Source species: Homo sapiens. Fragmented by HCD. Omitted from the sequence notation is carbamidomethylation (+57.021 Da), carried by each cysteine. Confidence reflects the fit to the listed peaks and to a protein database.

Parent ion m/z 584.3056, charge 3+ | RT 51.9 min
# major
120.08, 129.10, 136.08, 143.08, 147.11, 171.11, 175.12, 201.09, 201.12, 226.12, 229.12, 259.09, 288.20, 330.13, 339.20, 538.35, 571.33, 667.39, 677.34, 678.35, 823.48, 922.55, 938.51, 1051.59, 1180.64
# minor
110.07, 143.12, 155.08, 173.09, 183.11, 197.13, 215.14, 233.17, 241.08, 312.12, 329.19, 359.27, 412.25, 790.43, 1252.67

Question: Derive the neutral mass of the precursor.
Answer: The neutral mass is 1749.895 Da, from (m/z − 1.00728) × 3.

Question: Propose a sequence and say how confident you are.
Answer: IGAEEAEEVGVEHLLR 99%

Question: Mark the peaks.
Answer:
- y7+, 823.48
- b2+, 171.11
- y1+, 175.12
- EV-CO internal, 201.12
- EV internal, 229.12
- y8+, 922.55
- y4+, 538.35
- y9+, 1051.59
- y5+, 667.39
- AE internal, 201.09
- y2+, 288.20
- EE internal, 259.09
- AEE internal, 330.13
- y10+, 1180.64
- AEE-H2O internal, 312.12
- H immonium, 110.07
- AE-CO internal, 173.09
- y7++, 412.25
- EE-H2O internal, 241.08
- a2+, 143.12

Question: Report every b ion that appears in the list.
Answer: b2.

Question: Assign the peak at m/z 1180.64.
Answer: The peak at m/z 1180.64 comes from y10+, that is, the last 10 residues (EEVGVEHLLR), charge 1+.